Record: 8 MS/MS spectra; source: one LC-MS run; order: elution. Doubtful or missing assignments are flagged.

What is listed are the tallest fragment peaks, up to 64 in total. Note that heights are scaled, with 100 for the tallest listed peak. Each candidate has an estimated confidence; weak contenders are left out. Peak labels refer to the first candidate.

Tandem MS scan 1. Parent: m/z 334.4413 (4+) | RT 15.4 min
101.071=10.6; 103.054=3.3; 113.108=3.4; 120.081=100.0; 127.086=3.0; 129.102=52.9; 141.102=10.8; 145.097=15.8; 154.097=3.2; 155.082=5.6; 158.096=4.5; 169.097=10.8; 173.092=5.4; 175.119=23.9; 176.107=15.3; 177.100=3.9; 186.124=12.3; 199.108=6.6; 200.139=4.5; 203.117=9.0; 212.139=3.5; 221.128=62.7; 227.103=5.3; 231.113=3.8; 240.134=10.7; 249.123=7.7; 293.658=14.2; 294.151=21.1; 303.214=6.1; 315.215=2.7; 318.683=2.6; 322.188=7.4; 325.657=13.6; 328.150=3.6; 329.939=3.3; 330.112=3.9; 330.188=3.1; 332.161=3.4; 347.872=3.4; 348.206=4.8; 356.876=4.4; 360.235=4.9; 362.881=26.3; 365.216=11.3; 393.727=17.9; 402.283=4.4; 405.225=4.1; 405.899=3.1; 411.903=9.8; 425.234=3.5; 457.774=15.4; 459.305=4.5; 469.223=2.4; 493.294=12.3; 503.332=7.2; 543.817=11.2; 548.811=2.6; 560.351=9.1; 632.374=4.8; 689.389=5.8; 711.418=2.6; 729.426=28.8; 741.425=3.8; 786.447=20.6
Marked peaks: {"y1 +R": 175.119, "y2 +K": 303.214, "y3 +V": 402.283, "y4 +T": 503.332, "y5 +E": 632.374, "y6 +P": 729.426, "y6 2+": 365.216, "y7 2+ +K[Carbamidomethyl]": 457.774, "y8 2+ +A": 493.294, "y9 2+ +T": 543.817, "y9 3+": 362.881, "y10 3+ +F": 411.903, "b2 +TF": 249.123, "y6-H2O": 711.418, "b2-H2O": 231.113, "b3-H2O": 332.161, "a2": 221.128, "precursor-H2O 4+": 329.939, "precursor-NH3 4+": 330.188, "internal-TA-CO": 145.097, "internal-TA-H2O": 155.082, "internal-TA": 173.092, "internal-PE-CO": 199.108, "internal-PE": 227.103, "internal-PET": 328.150, "Imm-F": 120.081}
ID: TFTAK[Carbamidomethyl]PETVKR, tentative, 50% or TFTAKPETVK[Carbamidomethyl]R, doubtful, 15% or TFTAKPE[Carbamidomethyl]TVKR, doubtful, 10% or something unlisted, doubtful, 25%
Positional isomers that this scan does not fully resolve.
Neutral mass: 1333.736 Da

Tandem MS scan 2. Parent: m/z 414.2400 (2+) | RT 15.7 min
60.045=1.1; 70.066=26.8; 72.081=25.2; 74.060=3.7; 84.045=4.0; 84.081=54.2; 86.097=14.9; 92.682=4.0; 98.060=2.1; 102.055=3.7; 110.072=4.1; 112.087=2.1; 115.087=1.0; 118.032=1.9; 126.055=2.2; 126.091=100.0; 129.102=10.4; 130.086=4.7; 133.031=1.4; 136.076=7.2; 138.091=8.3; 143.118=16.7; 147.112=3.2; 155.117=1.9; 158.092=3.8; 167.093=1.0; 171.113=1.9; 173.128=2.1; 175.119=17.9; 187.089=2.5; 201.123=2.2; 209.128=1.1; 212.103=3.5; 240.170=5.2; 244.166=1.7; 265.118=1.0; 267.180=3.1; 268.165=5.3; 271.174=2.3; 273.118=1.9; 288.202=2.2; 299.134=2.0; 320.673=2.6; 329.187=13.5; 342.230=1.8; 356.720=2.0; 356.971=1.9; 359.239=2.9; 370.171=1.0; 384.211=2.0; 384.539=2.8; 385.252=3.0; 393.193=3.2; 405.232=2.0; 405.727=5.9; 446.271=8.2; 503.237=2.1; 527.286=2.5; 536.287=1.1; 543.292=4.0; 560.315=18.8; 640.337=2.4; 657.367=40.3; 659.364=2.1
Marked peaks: {"y1 +R": 175.119, "y2 +L": 288.202, "y3 +A": 359.239, "y4 +S": 446.271, "y5 +N": 560.315, "y6 +P": 657.367, "y6 2+": 329.187, "b2 +K[Acetyl]P": 268.165, "y1-NH3": 158.092, "y2-NH3": 271.174, "y5-NH3": 543.292, "y6-NH3": 640.337, "y6-NH3 2+": 320.673, "a1": 143.118, "a2": 240.170, "precursor-H2O 2+": 405.232, "precursor-NH3 2+": 405.727, "internal-NSA": 273.118, "internal-PNS": 299.134, "internal-PNSA": 370.171, "Imm-S": 60.045, "Imm-P": 70.066, "Imm-L/I": 86.097, "Imm-R-NH3": 112.087, "Imm-K(ac)-NH3": 126.091}
ID: K[Acetyl]PNSALR, fairly confident, 85% or something unlisted, doubtful, 15%
Mass error: -0.8 ppm
Bond coverage: 6 of 6
Neutral mass: 826.465 Da

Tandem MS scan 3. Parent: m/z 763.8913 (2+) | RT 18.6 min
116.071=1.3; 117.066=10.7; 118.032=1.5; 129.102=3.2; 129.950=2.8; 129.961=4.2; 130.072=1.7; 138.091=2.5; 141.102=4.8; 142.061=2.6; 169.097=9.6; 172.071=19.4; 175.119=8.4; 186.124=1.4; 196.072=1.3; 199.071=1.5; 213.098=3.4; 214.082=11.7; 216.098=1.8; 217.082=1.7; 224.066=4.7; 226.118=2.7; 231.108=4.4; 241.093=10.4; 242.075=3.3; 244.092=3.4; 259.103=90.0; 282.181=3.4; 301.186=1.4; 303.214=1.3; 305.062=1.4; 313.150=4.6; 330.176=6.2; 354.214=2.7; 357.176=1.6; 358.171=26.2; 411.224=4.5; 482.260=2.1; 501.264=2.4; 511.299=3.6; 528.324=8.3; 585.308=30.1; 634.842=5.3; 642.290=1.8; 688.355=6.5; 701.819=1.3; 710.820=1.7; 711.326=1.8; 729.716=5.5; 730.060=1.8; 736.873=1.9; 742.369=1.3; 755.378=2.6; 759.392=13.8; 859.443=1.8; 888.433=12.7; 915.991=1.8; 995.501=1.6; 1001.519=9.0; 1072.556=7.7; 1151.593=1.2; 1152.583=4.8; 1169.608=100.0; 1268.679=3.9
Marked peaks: {"y1 +R": 175.119, "y2 +K": 303.214, "y4 +PQ": 528.324, "y5 +C[Carbamidomethyl]": 688.355, "y6 +A": 759.392, "y7 +E": 888.433, "y8 +L": 1001.519, "y8 2+": 501.264, "y9 +A": 1072.556, "y10 +P": 1169.608, "y10 2+": 585.308, "y11 +V": 1268.679, "y11 2+": 634.842, "b2 +[Carbamidomethyl]-SN": 259.103, "b3 +V": 358.171, "y4-NH3": 511.299, "y6-NH3": 742.369, "y10-H2O": 1151.593, "y10-NH3": 1152.583, "b2-H2O": 241.093, "b2-NH3": 242.075, "a1": 117.066, "a2": 231.108, "a3": 330.176, "precursor-NH3 2+": 755.378, "internal-PA-CO": 141.102, "internal-PA": 169.097, "internal-PQ": 226.118, "internal-PAL": 282.181, "internal-PQK": 354.214, "internal-PALE": 411.224, "internal-PALEA": 482.260, "internal-PALEAC[Carbamidomethyl]": 642.290}
ID: [Carbamidomethyl]-SNVPALEAC[Carbamidomethyl]PQKR, leaning, 70% or something unlisted, doubtful, 30%
Neutral mass: 1525.768 Da

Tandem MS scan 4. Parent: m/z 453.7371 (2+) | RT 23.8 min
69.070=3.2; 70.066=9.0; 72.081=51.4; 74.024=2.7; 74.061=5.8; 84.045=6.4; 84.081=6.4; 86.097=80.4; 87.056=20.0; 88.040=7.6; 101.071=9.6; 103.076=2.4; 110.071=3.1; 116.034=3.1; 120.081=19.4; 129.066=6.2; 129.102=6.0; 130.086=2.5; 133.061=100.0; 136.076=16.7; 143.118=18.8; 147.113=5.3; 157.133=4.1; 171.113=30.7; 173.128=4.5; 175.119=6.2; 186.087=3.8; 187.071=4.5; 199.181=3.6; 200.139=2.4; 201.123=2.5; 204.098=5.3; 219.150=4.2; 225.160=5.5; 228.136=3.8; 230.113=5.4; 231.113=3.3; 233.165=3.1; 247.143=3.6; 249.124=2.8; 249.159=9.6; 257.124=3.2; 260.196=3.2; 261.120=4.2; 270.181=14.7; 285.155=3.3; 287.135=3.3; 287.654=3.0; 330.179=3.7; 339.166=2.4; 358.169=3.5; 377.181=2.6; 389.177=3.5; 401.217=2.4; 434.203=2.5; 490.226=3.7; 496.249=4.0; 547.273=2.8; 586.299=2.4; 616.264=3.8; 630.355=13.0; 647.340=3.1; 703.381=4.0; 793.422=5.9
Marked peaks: {"y1 +N": 133.061, "y2 +A": 204.098, "y3 +G": 261.120, "y4 +Q": 389.177, "y5 +T": 490.226, "b2 +VA": 171.113, "b3 +V": 270.181, "b7": 703.381, "y1-NH3": 116.034, "y2-H2O": 186.087, "y2-NH3": 187.071, "a2": 143.118, "internal-GA": 129.066, "internal-VF-CO": 219.150, "internal-TQ": 230.113, "internal-FT-H2O": 231.113, "internal-VF": 247.143, "internal-FT": 249.124, "internal-QGA": 257.124, "internal-TQG": 287.135, "internal-TQGA": 358.169, "internal-FTQ": 377.181, "internal-FTQG": 434.203, "Imm-V": 72.081, "Imm-T": 74.061, "Imm-Q-NH3": 84.045, "Imm-N": 87.056, "Imm-Q": 101.071, "Imm-F": 120.081}
ID: VAVFTQGAN, confident, 99%
Mass error: -1.1 ppm
Bond coverage: 7 of 8
Neutral mass: 905.460 Da

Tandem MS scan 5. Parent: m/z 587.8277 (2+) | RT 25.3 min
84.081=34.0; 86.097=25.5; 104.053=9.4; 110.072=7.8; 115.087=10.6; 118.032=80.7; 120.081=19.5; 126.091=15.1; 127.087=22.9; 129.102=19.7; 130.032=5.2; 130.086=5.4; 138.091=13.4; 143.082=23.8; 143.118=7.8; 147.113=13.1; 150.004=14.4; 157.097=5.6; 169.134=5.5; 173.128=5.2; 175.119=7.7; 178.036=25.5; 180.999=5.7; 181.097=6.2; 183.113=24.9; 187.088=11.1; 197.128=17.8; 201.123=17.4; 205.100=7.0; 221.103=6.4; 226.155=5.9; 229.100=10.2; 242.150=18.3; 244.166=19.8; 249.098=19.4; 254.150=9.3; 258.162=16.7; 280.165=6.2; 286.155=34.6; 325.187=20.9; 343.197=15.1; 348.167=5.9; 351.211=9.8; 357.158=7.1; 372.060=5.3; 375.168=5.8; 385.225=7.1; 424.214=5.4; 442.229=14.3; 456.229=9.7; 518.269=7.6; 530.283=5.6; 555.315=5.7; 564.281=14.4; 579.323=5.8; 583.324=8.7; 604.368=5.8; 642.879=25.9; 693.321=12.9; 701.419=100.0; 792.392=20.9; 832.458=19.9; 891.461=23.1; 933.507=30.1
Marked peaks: {"y1 +K": 147.113, "y5": 604.368, "y6 +P": 701.419, "y6 2+": 351.211, "y7 +M": 832.458, "y8 +T": 933.507, "b2 +AA": 143.082, "b3 +V": 242.150, "b4 +T": 343.197, "y1-H2O": 129.102, "y1-NH3": 130.086, "b4-H2O": 325.187, "b5-H2O": 456.229, "a2": 115.087, "internal-PSSK[Acetyl]": 442.229, "internal-PSSK[Acetyl]L": 555.315, "Imm-K-NH3": 84.081, "Imm-L/I": 86.097, "Imm-M": 104.053, "Imm-K(ac)-NH3": 126.091, "Imm-K(ac)": 143.118}
ID: AAVTMPSSK[Acetyl]LK, fairly confident, 85% or something unlisted, doubtful, 15%
Mass error: -1.6 ppm
Bond coverage: 6 of 10
Neutral mass: 1173.641 Da

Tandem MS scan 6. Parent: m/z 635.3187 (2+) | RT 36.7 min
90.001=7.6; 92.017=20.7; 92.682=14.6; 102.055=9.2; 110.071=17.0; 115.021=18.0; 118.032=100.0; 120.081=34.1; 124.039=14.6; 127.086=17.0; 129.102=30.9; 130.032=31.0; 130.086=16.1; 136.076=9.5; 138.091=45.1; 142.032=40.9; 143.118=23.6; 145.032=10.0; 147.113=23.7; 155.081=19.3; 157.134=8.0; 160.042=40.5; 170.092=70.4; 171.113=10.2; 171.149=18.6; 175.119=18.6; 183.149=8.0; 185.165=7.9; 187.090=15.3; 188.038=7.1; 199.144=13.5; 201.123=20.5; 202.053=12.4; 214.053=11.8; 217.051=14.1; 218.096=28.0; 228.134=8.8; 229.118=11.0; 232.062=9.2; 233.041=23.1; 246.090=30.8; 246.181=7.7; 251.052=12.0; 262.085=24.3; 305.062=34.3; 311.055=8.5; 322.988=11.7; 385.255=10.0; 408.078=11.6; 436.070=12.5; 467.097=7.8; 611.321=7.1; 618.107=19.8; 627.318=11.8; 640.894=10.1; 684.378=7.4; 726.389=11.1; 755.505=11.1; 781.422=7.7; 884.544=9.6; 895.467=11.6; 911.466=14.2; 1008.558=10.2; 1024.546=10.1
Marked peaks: {"y1 +K": 147.113, "y2 +V": 246.181, "y5 +SFM[Oxidation]": 627.318, "y6 +V": 726.389, "y8 +NA": 911.466, "y9 +I": 1024.546, "b2 +[Carbamidomethyl]-GM": 246.090, "y1-H2O": 129.102, "y1-NH3": 130.086, "a2": 218.096, "Imm-F": 120.081}
ID: [Carbamidomethyl]-GMINAVSFM[Oxidation]VK, tentative, 60% or [Carbamidomethyl]-GM[Oxidation]INAVSFMVK, doubtful, 10% or something unlisted, doubtful, 30%
Positional isomers that this scan does not fully resolve.
Neutral mass: 1268.623 Da

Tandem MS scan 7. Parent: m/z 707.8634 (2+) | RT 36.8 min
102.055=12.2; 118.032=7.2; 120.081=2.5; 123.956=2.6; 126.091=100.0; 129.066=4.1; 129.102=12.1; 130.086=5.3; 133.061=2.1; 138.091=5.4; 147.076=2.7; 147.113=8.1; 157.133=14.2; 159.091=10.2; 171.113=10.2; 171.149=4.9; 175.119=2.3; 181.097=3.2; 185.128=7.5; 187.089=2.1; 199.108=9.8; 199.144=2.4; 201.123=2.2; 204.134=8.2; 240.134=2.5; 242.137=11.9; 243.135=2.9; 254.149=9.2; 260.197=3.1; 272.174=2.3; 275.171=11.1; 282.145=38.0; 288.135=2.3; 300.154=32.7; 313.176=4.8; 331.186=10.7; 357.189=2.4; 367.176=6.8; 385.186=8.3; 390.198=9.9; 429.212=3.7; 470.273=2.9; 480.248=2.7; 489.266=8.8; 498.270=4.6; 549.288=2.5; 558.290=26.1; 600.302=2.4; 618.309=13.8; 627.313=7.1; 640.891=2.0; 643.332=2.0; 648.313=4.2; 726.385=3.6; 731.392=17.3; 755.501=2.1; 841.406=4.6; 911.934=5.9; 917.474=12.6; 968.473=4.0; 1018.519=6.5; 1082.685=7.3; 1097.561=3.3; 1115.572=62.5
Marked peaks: {"y1 +K": 147.113, "y2 +G": 204.134, "y3 +A": 275.171, "y4 +D": 390.198, "y5 +V": 489.266, "y6 +E": 618.309, "y7 +L": 731.392, "y8 +W": 917.474, "y9 +T": 1018.519, "y10 +P": 1115.572, "y10 2+": 558.290, "b2 +EK[Acetyl]": 300.154, "y1-H2O": 129.102, "y1-NH3": 130.086, "y6-H2O": 600.302, "y10-H2O": 1097.561, "y10-H2O 2+": 549.288, "b2-H2O": 282.145, "b4-H2O": 480.248, "a1": 102.055, "internal-AG": 129.066, "internal-PT-CO": 171.113, "internal-PT-H2O": 181.097, "internal-PT": 199.108, "internal-LE": 243.135, "internal-TW": 288.135, "internal-PTW-H2O": 367.176, "internal-PTW": 385.186, "internal-WLE": 429.212, "internal-PTWL": 498.270, "internal-PTWLE": 627.313, "internal-PTWLEV": 726.385, "Imm-K(ac)-NH3": 126.091, "Imm-W": 159.091}
ID: EK[Acetyl]PTWLEVDAGK, fairly confident, 90%
Mass error: -1.2 ppm
Bond coverage: 10 of 11
Neutral mass: 1413.712 Da

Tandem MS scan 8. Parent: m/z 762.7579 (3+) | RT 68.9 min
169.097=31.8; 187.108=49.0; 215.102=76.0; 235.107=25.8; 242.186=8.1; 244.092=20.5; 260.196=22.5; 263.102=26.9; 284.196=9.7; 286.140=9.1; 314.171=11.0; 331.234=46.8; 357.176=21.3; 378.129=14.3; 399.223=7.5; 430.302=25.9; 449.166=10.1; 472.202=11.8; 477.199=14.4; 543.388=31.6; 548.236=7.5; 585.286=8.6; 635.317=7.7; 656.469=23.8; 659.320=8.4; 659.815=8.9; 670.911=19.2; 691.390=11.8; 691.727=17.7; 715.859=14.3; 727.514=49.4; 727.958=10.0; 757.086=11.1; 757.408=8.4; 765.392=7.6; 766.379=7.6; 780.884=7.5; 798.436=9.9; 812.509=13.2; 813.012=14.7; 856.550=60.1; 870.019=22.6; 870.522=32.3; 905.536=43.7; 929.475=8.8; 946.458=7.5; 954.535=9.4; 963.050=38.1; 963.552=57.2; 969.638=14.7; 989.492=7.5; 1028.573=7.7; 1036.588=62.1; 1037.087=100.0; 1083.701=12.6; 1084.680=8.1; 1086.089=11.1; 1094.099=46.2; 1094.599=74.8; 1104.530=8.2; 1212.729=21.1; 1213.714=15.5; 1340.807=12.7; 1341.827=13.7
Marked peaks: {"y2 +LK": 260.196, "y3 +A": 331.234, "y4 +V": 430.302, "y5 +L": 543.388, "y6 +L": 656.469, "y7 +A": 727.514, "y8 +E": 856.550, "y9 +L": 969.638, "y11 +EN": 1212.729, "y12 +K": 1340.807, "y12 2+": 670.911, "y14 2+ +K[Acetyl]L": 812.509, "y15 2+ +D": 870.019, "y16 2+ +A": 905.536, "y17 2+ +D": 963.050, "y18 2+ +F": 1036.588, "y18 3+": 691.390, "y19 2+ +D": 1094.099, "b2 +VD": 215.102, "b4 +FD": 477.199, "b5 +A": 548.236, "b8 +DK[Acetyl]L": 946.458, "b11 2+ +KEN": 659.320, "b12 2+ +L": 715.859, "y2-H2O": 242.186, "y17-NH3 2+": 954.535, "a2": 187.108, "precursor-NH3 3+": 757.086, "internal-DF-CO": 235.107, "internal-EN": 244.092, "internal-DF": 263.102, "internal-K[Acetyl]L": 284.196, "internal-DK[Acetyl]": 286.140, "internal-LEA": 314.171, "internal-ADK[Acetyl]": 357.176, "internal-DFD": 378.129, "internal-DK[Acetyl]L": 399.223, "internal-DFDA": 449.166, "internal-DADK[Acetyl]": 472.202, "b11 2+ isotope": 659.815, "y18 3+ isotope": 691.727, "y14 2+ isotope": 813.012, "y15 2+ isotope": 870.522, "y17 2+ isotope": 963.552, "y18 2+ isotope": 1037.087, "y19 2+ isotope": 1094.599}
ID: VDFDADK[Acetyl]LKENLEALLVALK, fairly confident, 90%
Mass error: +0.0 ppm
Bond coverage: 16 of 19
Neutral mass: 2285.252 Da

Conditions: Sample details: method: data-dependent acquisition. enzyme=trypsin. For these spectra the fragmentation method was HCD.